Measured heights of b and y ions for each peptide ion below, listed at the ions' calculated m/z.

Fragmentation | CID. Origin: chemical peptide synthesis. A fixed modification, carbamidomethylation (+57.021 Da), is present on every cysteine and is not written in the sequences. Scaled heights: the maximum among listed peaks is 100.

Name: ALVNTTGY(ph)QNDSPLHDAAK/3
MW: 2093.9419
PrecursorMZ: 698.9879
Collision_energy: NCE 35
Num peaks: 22
284.20 6 b3
289.19 2 y3
376.21 2 y7²⁺
398.24 3 b4
419.72 5 y8²⁺
477.24 1 y9²⁺
499.29 5 b5
541.27 1 y5
600.34 4 b6
654.36 3 y6
657.36 2 b7
719.80 3 y12²⁺
748.31 29 y13²⁺
751.41 4 y7
798.84 44 y14²⁺
838.44 4 y8
849.36 34 y15²⁺
906.38 100 y16²⁺
939.41 2 b17²⁺
955.92 61 y17²⁺
974.93 2 b18²⁺
1257.51 1 b11

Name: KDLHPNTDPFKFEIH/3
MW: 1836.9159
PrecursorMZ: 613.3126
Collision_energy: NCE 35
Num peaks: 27
244.13 2 b2
269.16 10 y2
357.21 2 b3
398.20 2 y3
410.72 2 y6²⁺
459.25 100 y7²⁺
461.22 14 b8²⁺
494.27 21 b4
509.75 1 b9²⁺
545.27 10 y4
567.28 1 y9²⁺
583.29 3 b10²⁺
647.33 3 b11²⁺
672.83 25 y11²⁺
673.37 32 y5
720.87 2 b12²⁺
741.36 9 y12²⁺
785.39 33 b13²⁺
797.90 18 y13²⁺
806.42 1 b7
820.44 4 y6
841.93 41 b14²⁺
855.42 25 y14²⁺
917.49 14 y7
921.44 48 b8
1165.56 2 b10
1344.66 2 y11

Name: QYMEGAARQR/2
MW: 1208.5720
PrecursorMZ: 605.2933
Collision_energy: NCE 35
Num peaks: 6
329.69 100 y6²⁺
459.28 25 y3
541.26 75 y9²⁺
552.21 25 b4
658.37 100 y6
1035.47 50 b9

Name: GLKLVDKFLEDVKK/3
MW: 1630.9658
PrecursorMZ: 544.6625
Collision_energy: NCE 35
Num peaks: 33
171.11 2 b2
245.16 2 y4²⁺
275.21 4 y2
299.21 5 b3
313.70 1 b6²⁺
366.22 5 y6²⁺
374.28 23 y3
377.74 1 b7²⁺
412.29 22 b4
439.75 28 y7²⁺
451.28 8 b8²⁺
489.30 17 y4
503.80 27 y8²⁺
507.82 14 b9²⁺
511.36 30 b5
561.31 14 y9²⁺
572.34 8 b10²⁺
610.85 50 y10²⁺
618.35 32 y5
626.39 30 b6
629.86 73 b11²⁺
667.39 100 y11²⁺
679.39 26 b12²⁺
731.43 84 y6
743.44 64 b13²⁺
754.48 19 b7
878.50 18 y7
901.55 3 b8
1006.59 2 y8
1014.63 2 b9
1143.68 2 b10
1258.70 2 b11
1357.77 5 b12

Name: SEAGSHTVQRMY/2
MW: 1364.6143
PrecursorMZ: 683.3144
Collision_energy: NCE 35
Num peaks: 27
217.08 5 b2
285.12 2 b6²⁺
288.12 4 b3
313.12 2 y2
345.14 2 b4
432.17 4 b5
449.21 2 b9²⁺
467.73 22 y7²⁺
469.22 28 y3
511.25 7 y8²⁺
527.26 80 b10²⁺
539.76 21 y9²⁺
569.23 20 b6
575.28 100 y10²⁺
592.78 67 b11²⁺
597.28 47 y4
639.80 3 y11²⁺
670.28 17 b7
696.35 37 y5
769.35 14 b8
797.40 56 y6
897.41 15 b9
934.46 33 y7
1021.49 7 y8
1053.51 3 b10
1078.51 8 y9
1149.55 9 y10

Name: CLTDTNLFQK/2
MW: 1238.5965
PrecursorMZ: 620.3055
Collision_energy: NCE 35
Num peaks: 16
274.12 20 b2
275.17 6 y2
375.17 11 b3
422.24 17 y3
490.20 6 b4
535.32 6 y4
591.24 5 b5
649.37 9 y5
705.29 2 b6
750.41 16 y6
818.37 8 b7
865.44 24 y7
965.44 4 b8
966.49 100 y8
1079.57 2 y9
1093.50 7 b9

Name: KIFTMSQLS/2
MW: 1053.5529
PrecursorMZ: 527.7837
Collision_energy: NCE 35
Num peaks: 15
219.13 12 y2
242.19 6 b2
347.19 6 y3
389.25 24 b3
418.72 11 b7²⁺
434.22 37 y4
475.26 100 b8²⁺
490.30 17 b4
565.27 10 y5
621.34 50 b5
666.31 23 y6
708.37 10 b6
813.38 9 y7
836.43 51 b7
949.52 23 b8

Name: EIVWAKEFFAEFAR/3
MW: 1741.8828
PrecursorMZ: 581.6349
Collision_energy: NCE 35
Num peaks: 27
175.12 2 y1
197.12 2 y3²⁺
243.13 9 b2
246.16 4 y2
261.64 2 y4²⁺
297.16 15 y5²⁺
342.20 3 b3
370.69 15 y6²⁺
393.22 33 y3
444.22 5 y7²⁺
502.27 4 b8²⁺
522.27 70 y4
528.28 3 b4
572.79 15 y9²⁺
593.30 52 y5
599.32 5 b5
608.31 89 y10²⁺
611.32 4 b10²⁺
675.84 6 b11²⁺
701.35 100 y11²⁺
740.37 20 y6
749.37 2 b12²⁺
750.89 74 y12²⁺
856.46 1 b7
887.44 1 y7
1003.52 2 b8
1016.48 1 y8

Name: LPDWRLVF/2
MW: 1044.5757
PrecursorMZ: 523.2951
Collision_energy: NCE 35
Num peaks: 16
166.09 6 y1
211.14 3 b2
265.15 2 y2
326.17 4 b3
334.68 2 b5²⁺
391.22 4 b6²⁺
418.23 2 y6²⁺
440.76 50 b7²⁺
466.75 100 y7²⁺
534.34 4 y4
668.35 4 b5
720.42 8 y5
781.44 3 b6
835.45 20 y6
880.50 13 b7
932.50 9 y7

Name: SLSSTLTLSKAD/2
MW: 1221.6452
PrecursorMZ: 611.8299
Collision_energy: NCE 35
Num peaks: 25
201.12 6 b2
205.08 12 y2
288.16 4 b3
333.18 26 y3
374.22 1 y7²⁺
375.19 2 b4
420.21 31 y4
468.26 3 y9²⁺
476.24 4 b5
509.79 43 b10²⁺
511.77 8 y10²⁺
533.29 29 y5
545.31 100 b11²⁺
568.31 26 y11²⁺
589.32 54 b6
634.34 40 y6
690.37 14 b7
747.42 18 y7
803.45 20 b8
848.47 6 y8
890.48 22 b9
935.50 6 y9
1018.58 55 b10
1022.54 22 y10
1089.61 19 b11

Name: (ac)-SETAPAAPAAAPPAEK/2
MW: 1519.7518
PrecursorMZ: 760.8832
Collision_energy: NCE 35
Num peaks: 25
360.14 5 b3
426.23 2 y9²⁺
431.18 29 b4
444.25 9 y4
461.75 2 y10²⁺
528.23 3 b5
541.30 9 y5
545.80 57 y12²⁺
581.32 6 y13²⁺
599.27 7 b6
612.34 20 y6
631.84 6 y14²⁺
670.30 43 b7
683.37 9 y7
696.36 14 y15²⁺
838.39 5 b9
851.46 89 y9
909.43 18 b10
922.50 11 y10
993.54 2 y11
1077.52 4 b12
1090.59 100 y12
1161.63 2 y13
1245.61 2 b14
1374.65 3 b15

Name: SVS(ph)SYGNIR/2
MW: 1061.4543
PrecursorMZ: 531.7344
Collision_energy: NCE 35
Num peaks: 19
175.12 9 y1
187.11 27 b2
230.14 3 y4²⁺
288.20 12 y2
311.67 3 y5²⁺
354.11 12 b3
355.19 2 y6²⁺
402.25 11 y3
438.68 27 y7²⁺
441.14 7 b4
459.27 66 y4
488.22 17 y8²⁺
604.20 6 b5
622.33 18 y5
661.22 4 b6
709.36 24 y6
775.27 5 b7
876.36 100 y7
888.35 6 b8

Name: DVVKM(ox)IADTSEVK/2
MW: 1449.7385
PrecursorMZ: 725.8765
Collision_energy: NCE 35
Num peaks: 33
215.10 6 b2
246.18 16 y2
314.17 9 b3
339.67 2 y6²⁺
351.70 1 b6²⁺
375.22 3 y3
387.21 1 b7²⁺
431.73 2 y8²⁺
442.27 10 b4
444.73 3 b8²⁺
462.26 10 y4
495.25 9 b9²⁺
505.25 6 y9²⁺
563.30 100 y5
569.29 45 y10²⁺
589.30 93 b5
603.29 15 b11²⁺
618.83 53 y11²⁺
652.82 7 b12²⁺
668.36 63 y12²⁺
678.33 26 y6
702.39 28 b6
749.37 51 y7
773.42 15 b7
862.45 53 y8
888.45 66 b8
989.50 7 b9
1009.49 91 y9
1076.53 7 b10
1137.58 26 y10
1205.57 23 b11
1236.65 8 y11
1304.64 19 b12